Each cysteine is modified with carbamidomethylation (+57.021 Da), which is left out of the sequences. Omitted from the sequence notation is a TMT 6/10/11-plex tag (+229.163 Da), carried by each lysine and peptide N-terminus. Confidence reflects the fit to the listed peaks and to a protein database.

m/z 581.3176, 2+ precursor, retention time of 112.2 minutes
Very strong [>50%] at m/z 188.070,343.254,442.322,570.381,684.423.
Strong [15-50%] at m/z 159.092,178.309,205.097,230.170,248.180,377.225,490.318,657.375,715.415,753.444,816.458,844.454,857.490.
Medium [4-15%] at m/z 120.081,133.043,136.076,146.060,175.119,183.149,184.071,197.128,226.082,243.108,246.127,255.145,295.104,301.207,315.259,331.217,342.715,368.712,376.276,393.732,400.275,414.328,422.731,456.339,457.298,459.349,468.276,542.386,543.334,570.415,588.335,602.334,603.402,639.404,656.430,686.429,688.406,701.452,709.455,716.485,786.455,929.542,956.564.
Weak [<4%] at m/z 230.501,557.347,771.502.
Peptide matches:
1. LVQNCLW (98%)
Share of listed intensity explained: 49%
Backbone bonds with an ion: 6 of 6
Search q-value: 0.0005
Precursor neutral mass: 1160.621 Da
Residues whose order the peaks leave open: none
What each peak is: 133.043 (imm. C(cam)), 159.092 (imm. W), 205.097 (y1), 230.170 (whole tag), 315.259 (a1), 343.254 (b1), 414.328 (a2), 442.322 (b2), 542.386 (a3), 570.381 (b3), 656.430 (a4), 684.423 (b4), 816.458 (a5), 844.454 (b5)

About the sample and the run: Sample from Mus musculus. Sample details: material: jejunal tissue. The proteins had been digested by trypsin. Instrument = Orbitrap Fusion Lumos; fragmentation = HCD.